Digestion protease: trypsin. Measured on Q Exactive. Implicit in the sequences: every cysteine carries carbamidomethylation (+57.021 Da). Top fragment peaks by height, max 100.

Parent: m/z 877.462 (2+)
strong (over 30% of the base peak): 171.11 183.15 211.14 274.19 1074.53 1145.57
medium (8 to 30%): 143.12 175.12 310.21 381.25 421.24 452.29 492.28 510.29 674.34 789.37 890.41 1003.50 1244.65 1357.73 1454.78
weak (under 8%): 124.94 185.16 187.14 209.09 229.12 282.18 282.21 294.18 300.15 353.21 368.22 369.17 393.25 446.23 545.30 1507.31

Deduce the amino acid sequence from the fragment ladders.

Since the precursor at m/z 877.462 has charge 2+, its neutral mass is 1752.909 Da.

The y ions, taken from the C-terminus, build up from water plus a proton (19.018):
y1 175.12: +156.10 = R
y2 274.19: +99.07 = V
y4 446.23: +172.04 = a gap consistent with D + G
y5 545.30: +99.07 = V
y6 674.34: +129.04 = E
y7 789.37: +115.03 = D
y8 890.41: +101.04 = T
y9 1003.50: +113.09 = L/I
y10 1074.53: +71.03 = A
y11 1145.57: +71.04 = A
y12 1244.65: +99.08 = V
y13 1357.73: +113.08 = L/I
y14 1454.78: +97.05 = P
MH+ - last y ion: 299.14 = a gap, left open

b ions, from the N-terminus, starting at a proton (1.007):
b2 171.11: +170.10 = a gap consistent with A + V, or G + L/I
b3 300.15: +129.04 = E
b5 510.29: +210.14 = a gap consistent with L/I + P

Together the steps give <170.10>EPLVAALTDEV<172.04>VR, with each open stretch written as its mass. L is written for L/I.

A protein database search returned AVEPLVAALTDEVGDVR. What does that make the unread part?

Gap 170.10 -> AV (170.106)
Gap 172.04 -> GD (172.048)
The peptide's calculated mass is 1752.926 Da.

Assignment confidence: 99%
Fragment annotation: 274.19 = y2, 1145.57 = y11, 211.14 = int. PL, 1074.53 = y10, 183.15 = int. PL-CO, 171.11 = b2, 890.41 = y8, 1003.50 = y9, 143.12 = a2, 310.21 = int. PLV, 674.34 = y6, 1454.78 = y14, 381.25 = int. PLVA, 1244.65 = y12, 175.12 = y1, 452.29 = int. PLVAA, 789.37 = y7, 510.29 = b5, 492.28 = b5-H2O, 1357.73 = y13, 229.12 = int. VE, 300.15 = b3, 446.23 = y4, 545.30 = y5